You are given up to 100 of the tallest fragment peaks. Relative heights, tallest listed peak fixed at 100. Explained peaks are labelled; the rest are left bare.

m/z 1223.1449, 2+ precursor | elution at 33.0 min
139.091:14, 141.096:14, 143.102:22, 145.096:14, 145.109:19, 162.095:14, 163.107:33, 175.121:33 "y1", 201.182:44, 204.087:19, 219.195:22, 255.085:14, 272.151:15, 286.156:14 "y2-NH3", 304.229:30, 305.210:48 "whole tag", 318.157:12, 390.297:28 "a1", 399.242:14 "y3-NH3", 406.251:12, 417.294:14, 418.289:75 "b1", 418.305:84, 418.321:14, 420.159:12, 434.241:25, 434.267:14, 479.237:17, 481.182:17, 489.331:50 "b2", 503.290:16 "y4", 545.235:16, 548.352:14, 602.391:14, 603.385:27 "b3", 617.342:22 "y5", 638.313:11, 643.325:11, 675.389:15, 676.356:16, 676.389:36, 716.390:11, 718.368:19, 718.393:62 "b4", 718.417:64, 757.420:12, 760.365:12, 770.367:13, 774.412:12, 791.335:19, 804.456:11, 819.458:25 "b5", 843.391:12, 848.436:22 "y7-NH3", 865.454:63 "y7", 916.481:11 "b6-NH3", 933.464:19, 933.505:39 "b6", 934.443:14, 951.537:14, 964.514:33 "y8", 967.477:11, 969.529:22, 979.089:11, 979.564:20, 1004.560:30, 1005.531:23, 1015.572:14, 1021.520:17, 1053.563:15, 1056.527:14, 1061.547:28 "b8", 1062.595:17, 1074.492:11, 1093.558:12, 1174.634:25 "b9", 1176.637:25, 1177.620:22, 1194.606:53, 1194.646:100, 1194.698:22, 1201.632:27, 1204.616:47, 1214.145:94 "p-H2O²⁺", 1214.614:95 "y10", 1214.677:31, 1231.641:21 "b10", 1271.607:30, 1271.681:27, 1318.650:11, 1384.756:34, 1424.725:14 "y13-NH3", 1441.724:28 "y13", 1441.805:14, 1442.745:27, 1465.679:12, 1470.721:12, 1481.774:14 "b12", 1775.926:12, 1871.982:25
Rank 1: (+304.21)-IANDTNAGLGSYVFTNSIQR
Confidence: firm
Chemical formula: C99[13C]7H169N30[15N]O35
Calculated mass: 2444.2603 Da
Mass error: +6.1 ppm
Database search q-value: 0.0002
Protein: Succinate-semialdehyde dehydrogenase (Ahy_A07g035935, A0A445CEU3)
Observed mass: 2444.275 Da
Stretches of unproven order: S11-Y12, F14-T15, S17-Q19

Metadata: The sample was obtained from Arachis hypogaea. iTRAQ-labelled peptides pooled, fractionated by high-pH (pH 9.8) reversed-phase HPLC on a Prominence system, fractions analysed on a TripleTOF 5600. Recorded for this sample: run type: fraction series; material: shell; extract: high-pH reversed-phase peptide fraction; itraq channels: mixed treatment conditions. Digest: trypsin. Acquisition instrument: TripleTOF 5600.